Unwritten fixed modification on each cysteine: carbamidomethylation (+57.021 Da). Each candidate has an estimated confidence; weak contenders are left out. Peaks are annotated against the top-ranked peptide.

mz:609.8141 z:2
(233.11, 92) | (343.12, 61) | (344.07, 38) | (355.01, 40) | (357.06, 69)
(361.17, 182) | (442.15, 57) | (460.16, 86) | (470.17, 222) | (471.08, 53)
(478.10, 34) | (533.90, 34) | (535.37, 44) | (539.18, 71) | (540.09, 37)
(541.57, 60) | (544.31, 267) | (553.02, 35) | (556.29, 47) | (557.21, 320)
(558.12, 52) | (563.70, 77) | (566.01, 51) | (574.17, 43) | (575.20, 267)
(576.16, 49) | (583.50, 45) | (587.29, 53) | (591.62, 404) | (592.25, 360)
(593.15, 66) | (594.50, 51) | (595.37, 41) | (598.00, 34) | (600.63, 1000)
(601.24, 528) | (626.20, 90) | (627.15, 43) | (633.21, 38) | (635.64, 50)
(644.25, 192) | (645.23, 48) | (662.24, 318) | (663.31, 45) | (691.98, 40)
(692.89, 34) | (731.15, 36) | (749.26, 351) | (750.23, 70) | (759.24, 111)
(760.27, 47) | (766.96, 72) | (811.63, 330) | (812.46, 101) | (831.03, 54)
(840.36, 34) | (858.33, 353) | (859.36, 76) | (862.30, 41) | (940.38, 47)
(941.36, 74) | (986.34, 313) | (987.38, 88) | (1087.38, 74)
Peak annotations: 233.11: y2 +TL | 361.17: y3 +Q | 460.16: y4 +V | 575.20: y5 +D | 662.24: y6 +S | 749.26: y7 +S | 862.30: y8 +L | 357.06: b3 +IDQ | 470.17: b4 +L | 557.21: b5 +S | 644.25: b6 +S | 759.24: b7 +D | 858.33: b8 +V | 986.34: b9 +Q | 343.12: y3-H2O | 539.18: b5-H2O | 626.20: b6-H2O | 840.36: b8-H2O | 600.63: parent-H2O^2 | 471.08: b4 13C | 576.16: y5 13C | 663.31: y6 13C | 750.23: y7 13C | 760.27: b7 13C | 859.36: b8 13C | 987.38: b9 13C
Assignment: IDQLSSDVQTL (99%)
Monoisotopic mass: 1217.6139 Da; Error: -0.2 ppm; Share of listed intensity explained: 57%; Cleavages seen: 7 of 10; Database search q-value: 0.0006; Measured neutral mass: 1217.614 Da; Termini: one end was not made by the enzyme

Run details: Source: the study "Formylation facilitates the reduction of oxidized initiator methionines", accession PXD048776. The sample was prepared from Escherichia coli. Experimental condition: method: C18 nanoLC, Orbitrap Fusion Lumos, positive mode, DDA CID. Cleavage enzyme: trypsin. Precursors were fragmented using CID. Fragment m/z values are accurate only to about 0.5.